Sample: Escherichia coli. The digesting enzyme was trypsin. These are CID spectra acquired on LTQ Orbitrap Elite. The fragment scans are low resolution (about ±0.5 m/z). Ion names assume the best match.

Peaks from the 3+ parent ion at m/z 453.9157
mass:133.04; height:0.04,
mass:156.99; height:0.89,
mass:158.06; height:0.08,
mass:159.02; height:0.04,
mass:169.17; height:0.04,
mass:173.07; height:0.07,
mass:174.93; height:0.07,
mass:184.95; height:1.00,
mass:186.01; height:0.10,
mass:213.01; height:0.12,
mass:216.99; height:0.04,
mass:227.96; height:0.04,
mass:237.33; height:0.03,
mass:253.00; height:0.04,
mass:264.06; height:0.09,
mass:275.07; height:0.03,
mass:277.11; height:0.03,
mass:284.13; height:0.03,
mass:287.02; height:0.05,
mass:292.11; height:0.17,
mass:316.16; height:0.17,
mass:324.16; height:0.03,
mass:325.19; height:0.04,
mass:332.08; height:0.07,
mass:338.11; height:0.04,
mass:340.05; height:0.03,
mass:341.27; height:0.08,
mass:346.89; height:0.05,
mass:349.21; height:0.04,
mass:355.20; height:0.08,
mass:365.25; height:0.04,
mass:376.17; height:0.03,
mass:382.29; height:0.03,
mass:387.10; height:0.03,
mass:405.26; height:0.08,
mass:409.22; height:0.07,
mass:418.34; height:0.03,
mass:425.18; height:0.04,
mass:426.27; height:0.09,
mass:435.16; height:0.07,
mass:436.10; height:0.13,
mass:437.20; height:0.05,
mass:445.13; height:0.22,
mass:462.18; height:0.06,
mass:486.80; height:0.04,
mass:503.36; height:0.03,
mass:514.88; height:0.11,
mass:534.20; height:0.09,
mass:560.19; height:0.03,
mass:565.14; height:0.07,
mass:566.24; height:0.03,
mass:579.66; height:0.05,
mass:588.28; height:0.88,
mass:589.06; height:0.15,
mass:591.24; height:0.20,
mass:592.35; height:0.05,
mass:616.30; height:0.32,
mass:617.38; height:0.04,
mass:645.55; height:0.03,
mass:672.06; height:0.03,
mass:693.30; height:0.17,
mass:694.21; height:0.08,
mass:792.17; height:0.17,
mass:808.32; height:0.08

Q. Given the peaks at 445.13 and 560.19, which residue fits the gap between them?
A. For a gap of 115.06, the match is aspartate (D), with residue mass 115.03.

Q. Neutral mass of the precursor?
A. Neutral mass: 1358.725 Da; formula: (m/z − 1.00728) × 3.

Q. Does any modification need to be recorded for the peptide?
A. None.

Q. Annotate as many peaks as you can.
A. 133.04 = y1+ +N, 445.13 = y4+ +KAL, 560.19 = y5+ +D, 514.88 = y9++, 588.28 = y10++ +F, 184.95 = b2+ +AL, 332.08 = b3+ +F, 156.99 = a2+

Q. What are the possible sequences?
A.
1. ALFKEPNDKALN 98%

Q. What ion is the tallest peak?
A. The peak at m/z 184.95 is b2+: the first 2 residues (AL), charge 1+.

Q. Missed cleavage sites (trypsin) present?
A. 2 in total, after K4 and K9.

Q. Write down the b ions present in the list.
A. b2 and b3.